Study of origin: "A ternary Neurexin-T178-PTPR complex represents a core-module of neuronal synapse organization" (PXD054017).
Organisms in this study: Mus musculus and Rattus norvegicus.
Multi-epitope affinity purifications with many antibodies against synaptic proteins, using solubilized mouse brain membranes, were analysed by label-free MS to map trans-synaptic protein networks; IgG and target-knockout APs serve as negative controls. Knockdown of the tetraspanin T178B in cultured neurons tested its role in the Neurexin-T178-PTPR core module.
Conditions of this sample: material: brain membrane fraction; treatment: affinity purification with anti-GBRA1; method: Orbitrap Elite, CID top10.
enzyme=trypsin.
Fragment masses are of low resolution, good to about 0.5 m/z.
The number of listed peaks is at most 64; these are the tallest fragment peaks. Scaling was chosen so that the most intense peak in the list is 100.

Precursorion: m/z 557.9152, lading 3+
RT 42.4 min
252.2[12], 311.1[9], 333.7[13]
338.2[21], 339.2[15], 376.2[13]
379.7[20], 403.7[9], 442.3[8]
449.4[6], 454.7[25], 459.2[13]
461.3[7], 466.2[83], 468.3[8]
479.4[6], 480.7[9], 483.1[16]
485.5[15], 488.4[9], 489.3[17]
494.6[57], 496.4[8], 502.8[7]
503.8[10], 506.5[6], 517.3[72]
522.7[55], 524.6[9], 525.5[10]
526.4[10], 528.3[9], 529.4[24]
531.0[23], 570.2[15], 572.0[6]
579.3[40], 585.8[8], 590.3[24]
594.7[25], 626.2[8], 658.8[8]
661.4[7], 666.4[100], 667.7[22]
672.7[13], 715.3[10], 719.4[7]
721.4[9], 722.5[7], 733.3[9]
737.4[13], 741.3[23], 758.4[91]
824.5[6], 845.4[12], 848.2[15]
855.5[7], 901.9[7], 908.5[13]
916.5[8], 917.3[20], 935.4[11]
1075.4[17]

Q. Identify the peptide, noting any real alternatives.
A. ATM[Oxidation]YSYDSASIQYR
ID confidence: 99%

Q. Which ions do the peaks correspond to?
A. 666.4 y5, 466.2 y3, 494.6 b9-H2O^2+, 579.3 y4, 338.2 y2, 917.3 b8-H2O, 1075.4 b10-H2O, 483.1 b4, 848.2 b7, 570.2 b5, 333.7 y5^2+, 459.2 b8-H2O^2+, 737.4 y6, 935.4 b8, 503.8 b9^2+, 715.3 b6-H2O, 733.3 b6, 468.3 b8^2+, 658.8 b12-H2O^2+, 461.3 y8-H2O^2+, 719.4 y6-H2O, 824.5 y7

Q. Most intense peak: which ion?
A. The signal at m/z 666.4 corresponds to y5, namely the last 5 residues (SIQYR), charge 1+.

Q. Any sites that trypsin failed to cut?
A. No site was missed.

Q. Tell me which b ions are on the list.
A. b4, b5, b6, b7, b8 and b9.